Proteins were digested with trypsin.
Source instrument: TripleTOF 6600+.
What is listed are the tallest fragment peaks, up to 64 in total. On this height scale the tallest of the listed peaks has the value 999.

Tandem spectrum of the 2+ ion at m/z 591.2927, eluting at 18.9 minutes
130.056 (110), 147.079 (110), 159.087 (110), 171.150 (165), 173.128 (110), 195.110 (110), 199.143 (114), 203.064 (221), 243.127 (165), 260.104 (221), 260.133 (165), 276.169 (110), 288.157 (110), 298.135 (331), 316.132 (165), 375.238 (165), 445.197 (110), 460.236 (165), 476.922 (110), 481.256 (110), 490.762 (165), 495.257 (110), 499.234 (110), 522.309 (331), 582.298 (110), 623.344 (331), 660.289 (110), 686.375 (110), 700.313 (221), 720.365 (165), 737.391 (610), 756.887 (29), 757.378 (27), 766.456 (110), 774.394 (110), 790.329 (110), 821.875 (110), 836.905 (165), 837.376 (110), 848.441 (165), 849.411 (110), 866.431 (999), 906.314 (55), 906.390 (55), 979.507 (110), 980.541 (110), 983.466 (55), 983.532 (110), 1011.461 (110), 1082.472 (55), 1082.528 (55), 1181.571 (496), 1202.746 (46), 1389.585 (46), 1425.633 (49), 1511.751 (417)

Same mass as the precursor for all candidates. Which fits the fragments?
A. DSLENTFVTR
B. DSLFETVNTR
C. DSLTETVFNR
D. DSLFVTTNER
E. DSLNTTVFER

Candidate A.

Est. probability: 99%
Assigned peaks: 276.169 y(2)+ | 375.238 y(3)+ | 522.309 y(4)+ | 623.344 y(5)+ | 737.391 y(6)+ | 866.431 y(7)+ | 979.507 y(8)+ | 203.064 b(2)+ | 445.197 b(4)+ | 660.289 b(6)+ | 720.365 y(6)-NH3+ | 848.441 y(7)-H2O+ | 849.411 y(7)-NH3+ | 481.256 y(8)-H2O++ | 298.135 b(3)-H2O+ | 790.329 b(7)-NH3+ | 288.157 a(3)+ | 582.298 precursor-H2O++